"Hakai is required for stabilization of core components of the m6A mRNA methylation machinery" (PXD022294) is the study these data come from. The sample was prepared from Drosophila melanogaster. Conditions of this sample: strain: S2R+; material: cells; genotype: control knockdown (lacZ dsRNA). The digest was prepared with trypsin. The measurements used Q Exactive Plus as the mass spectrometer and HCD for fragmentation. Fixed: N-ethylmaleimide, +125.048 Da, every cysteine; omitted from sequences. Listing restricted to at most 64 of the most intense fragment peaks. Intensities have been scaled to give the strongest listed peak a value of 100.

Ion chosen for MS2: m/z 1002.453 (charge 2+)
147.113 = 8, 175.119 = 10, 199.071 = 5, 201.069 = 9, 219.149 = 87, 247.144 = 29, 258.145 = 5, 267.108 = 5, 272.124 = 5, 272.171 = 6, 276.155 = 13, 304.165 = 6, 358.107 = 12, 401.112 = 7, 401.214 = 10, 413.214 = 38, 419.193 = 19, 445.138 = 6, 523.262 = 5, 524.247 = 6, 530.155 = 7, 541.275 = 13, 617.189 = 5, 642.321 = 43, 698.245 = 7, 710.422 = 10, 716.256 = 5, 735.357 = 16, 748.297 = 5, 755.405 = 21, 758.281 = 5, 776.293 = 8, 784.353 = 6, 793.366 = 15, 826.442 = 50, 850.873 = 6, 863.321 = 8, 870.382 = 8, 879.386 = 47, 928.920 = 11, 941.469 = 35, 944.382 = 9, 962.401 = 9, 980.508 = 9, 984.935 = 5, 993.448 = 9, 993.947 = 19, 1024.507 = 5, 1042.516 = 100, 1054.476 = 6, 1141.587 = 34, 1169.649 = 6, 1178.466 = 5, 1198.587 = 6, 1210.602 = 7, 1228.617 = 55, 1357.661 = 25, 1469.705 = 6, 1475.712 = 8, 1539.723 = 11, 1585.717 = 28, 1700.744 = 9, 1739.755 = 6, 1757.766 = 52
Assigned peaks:
- 147.113: y1
- 219.149: a2
- 247.144: b2
- 258.145: y2-H2O
- 267.108: int HE
- 272.124: int VGD
- 276.155: y2
- 304.165: b3
- 358.107: int CE
- 401.112: int GDC
- 413.214: y3
- 419.193: b4
- 445.138: int CES
- 523.262: y4-H2O
- 524.247: y4-NH3
- 530.155: int GDCE
- 541.275: y4
- 642.321: y5
- 748.297: a6
- 755.405: y6
- 758.281: b6-H2O
- 776.293: b6
- 784.353: y13-H2O^2
- 793.366: y13^2
- 826.442: y7
- 850.873: y14^2
- 863.321: b7
- 870.382: y15-H2O^2
- 879.386: y15^2
- 928.920: y16^2
- 941.469: y8
- 944.382: b8-H2O
- 962.401: b8
- 993.448: precursor-H2O^2
- 993.947: precursor-NH3^2
- 1024.507: y9-H2O
- 1042.516: y9
- 1141.587: y10
- 1178.466: b10
- 1210.602: y11-H2O
- 1228.617: y11
- 1357.661: y12
- 1585.717: y13
- 1700.744: y14
- 1739.755: y15-H2O
- 1757.766: y15
Candidate peptides: {"FVGDCESVTDALTQHEK": "secure"}
Formula: C85H130N22O32S
Bond coverage: 16 of 16
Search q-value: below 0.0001
Residues the ladder does not order: none